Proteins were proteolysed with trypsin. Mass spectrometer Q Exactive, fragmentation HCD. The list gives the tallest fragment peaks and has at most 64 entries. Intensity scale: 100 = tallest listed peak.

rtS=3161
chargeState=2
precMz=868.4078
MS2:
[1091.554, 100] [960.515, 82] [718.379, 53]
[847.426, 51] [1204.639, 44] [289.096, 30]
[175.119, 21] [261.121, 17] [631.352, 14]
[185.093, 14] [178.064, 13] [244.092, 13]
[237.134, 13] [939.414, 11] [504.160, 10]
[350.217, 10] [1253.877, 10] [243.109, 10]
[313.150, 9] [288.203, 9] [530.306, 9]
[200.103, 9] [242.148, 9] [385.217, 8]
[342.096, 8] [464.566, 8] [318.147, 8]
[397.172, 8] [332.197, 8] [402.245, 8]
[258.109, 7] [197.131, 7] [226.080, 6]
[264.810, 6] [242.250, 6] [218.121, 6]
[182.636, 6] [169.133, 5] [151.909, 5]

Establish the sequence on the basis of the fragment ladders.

Precursor at m/z 868.4078 and 2+, hence neutral mass 1734.801 Da.

y ladder as read from the C-terminus, with water plus a proton (19.018) as the base:
y1 175.119: +156.101 = R
y2 288.203: +113.084 = L/I
y3 402.245: +114.042 = N
y4 530.306: +128.061 = Q
y5 631.352: +101.046 = T
y6 718.379: +87.027 = S
y7 847.426: +129.047 = E
y8 960.515: +113.089 = L/I
y9 1091.554: +131.039 = M
y10 1204.639: +113.085 = L/I
From the last y ion to the whole peptide (MH+): 531.17 = a gap (residues unknown)

These singly charged ions give only part of the sequence: [531.17]LMLESTQNLR. Each L may be isoleucine.

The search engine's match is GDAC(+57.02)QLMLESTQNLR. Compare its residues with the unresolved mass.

531.17: GDAC(+57.02)Q, 531.175 by calculation
The peptide's calculated mass is 1734.803 Da.

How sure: 99%
Labelled peaks: y1 at 175.119, b3-H2O at 226.080, QL internal at 242.148, QN internal at 243.109, b3 at 244.092, y2 at 288.203, C(+57.02)Q internal at 289.096, y3-NH3 at 385.217, y3 at 402.245, y4 at 530.306, y5 at 631.352, y6 at 718.379, y7 at 847.426, y8 at 960.515, y9 at 1091.554, y10 at 1204.639